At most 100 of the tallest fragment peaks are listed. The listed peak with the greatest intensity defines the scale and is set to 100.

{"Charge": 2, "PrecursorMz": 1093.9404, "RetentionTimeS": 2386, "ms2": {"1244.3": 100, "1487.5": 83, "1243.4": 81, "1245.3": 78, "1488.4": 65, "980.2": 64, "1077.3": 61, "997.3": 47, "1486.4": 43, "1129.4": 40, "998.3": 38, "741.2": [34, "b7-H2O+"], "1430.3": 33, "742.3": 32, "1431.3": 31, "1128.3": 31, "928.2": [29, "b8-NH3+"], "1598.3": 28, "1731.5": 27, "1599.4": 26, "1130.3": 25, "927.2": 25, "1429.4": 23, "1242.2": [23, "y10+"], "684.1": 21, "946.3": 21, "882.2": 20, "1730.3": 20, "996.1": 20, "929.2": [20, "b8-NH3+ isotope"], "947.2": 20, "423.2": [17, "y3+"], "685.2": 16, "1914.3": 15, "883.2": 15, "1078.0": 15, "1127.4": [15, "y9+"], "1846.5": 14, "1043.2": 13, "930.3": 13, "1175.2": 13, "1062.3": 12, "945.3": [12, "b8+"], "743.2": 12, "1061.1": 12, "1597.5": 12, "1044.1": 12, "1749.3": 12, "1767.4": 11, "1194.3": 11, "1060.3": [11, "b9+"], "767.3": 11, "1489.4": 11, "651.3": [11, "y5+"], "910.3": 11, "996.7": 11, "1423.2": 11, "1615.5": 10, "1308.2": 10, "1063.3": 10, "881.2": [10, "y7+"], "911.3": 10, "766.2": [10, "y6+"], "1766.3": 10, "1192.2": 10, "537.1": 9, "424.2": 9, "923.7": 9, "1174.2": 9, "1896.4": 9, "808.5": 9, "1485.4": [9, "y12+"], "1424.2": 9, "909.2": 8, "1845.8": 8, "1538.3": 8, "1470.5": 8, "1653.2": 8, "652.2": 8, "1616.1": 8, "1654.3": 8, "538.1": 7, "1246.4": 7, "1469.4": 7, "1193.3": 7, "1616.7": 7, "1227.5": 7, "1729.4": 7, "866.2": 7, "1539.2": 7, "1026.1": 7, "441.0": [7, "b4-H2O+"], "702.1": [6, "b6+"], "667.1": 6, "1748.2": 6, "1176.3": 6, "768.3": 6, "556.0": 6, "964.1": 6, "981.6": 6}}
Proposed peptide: ETLDDQGWDMDDDDLFEK - 90%
Mods: none
Error: +1.3 ppm
Share of listed intensity explained: 11%
Backbone bonds with an ion: 7 of 17
Peptide ends: one end was not made by the enzyme
Order not shown by the fragments: E1-Q6, G7-W8, M10-D11, D14-L15, F16-K18

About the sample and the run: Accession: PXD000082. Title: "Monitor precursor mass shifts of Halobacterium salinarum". Species in the dataset: Halobacterium salinarum and Homo sapiens. The study monitors systematic precursor mass shifts in high-resolution LC-MS/MS proteomics data, using tryptic digests of Halobacterium salinarum NRC-1 lysates, including a gas vesicle-depleted lysate, and human lung adenocarcinoma cell line lysates. This run is a gas vesicle-depleted lysate of H. salinarum NRC-1. Conditions of this sample: strain: NRC-1; material: gas vesicle-depleted cell lysate; medium: complex Halobacterium medium with trace metals (CM+). Digestion enzyme: trypsin. Fragmentation by CID; spectra measured on LTQ Orbitrap. The fragment scans are low resolution (about ±0.5 m/z).